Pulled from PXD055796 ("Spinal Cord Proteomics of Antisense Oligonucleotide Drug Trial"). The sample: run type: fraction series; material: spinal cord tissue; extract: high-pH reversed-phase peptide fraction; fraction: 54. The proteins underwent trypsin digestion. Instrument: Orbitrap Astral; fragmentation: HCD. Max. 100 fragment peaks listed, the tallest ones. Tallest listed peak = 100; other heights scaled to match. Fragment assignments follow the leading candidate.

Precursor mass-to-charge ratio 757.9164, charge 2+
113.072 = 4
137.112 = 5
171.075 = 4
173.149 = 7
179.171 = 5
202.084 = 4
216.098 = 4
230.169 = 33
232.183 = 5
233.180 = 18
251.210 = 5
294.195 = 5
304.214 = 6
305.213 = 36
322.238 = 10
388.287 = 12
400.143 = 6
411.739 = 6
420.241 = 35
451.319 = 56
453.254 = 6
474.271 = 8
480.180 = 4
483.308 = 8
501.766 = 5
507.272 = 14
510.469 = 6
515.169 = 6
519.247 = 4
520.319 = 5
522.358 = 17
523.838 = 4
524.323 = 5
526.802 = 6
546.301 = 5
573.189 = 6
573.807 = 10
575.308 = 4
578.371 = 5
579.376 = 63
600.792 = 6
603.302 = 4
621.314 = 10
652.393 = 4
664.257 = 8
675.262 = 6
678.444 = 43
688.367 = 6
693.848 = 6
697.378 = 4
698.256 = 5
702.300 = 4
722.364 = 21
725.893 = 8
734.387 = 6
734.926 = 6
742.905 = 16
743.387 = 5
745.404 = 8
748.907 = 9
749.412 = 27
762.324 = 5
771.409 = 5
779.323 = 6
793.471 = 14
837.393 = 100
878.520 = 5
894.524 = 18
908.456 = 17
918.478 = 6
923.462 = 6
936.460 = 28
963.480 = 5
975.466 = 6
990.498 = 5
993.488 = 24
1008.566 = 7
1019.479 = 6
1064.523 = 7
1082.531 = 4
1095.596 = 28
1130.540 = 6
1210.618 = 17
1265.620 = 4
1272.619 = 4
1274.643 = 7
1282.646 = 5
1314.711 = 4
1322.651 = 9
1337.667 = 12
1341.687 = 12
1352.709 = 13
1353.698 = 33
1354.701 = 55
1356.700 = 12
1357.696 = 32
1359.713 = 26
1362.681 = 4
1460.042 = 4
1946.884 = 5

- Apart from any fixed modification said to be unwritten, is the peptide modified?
  Yes, it bears a TMTpro tag on the N-terminus and a TMTpro tag on K9.

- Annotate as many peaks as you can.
  451.319 (y1 +K(+304.21)), 522.358 (y2 +A), 579.376 (y3 +G), 678.444 (y4 +V), 793.471 (y5 +D), 894.524 (y6 +T), 1008.566 (y7 +N), 1095.596 (y8 +S), 420.241 (b1 +(+304.21)-D), 507.272 (b2 +S), 621.314 (b3 +N), 722.364 (b4 +T), 837.393 (b5 +D), 936.460 (b6 +V), 993.488 (b7 +G), 1064.523 (b8 +A), 603.302 (b3-H2O), 975.466 (b7-H2O), 748.907 (p-H2O^2), 749.412 (p-NH3^2), 216.098 (internal NT), 305.213 (intact tag)

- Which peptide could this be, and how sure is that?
  (+304.21)-DSNTDVGAK(+304.21)
How sure: near certain
Also possible: nothing close

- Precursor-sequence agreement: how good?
  The m/z calculates to 757.9189, so the error is -3.4 ppm.

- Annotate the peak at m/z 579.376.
  The m/z 579.376 peak is y3, meaning the last 3 residues (GAK), charge 1+.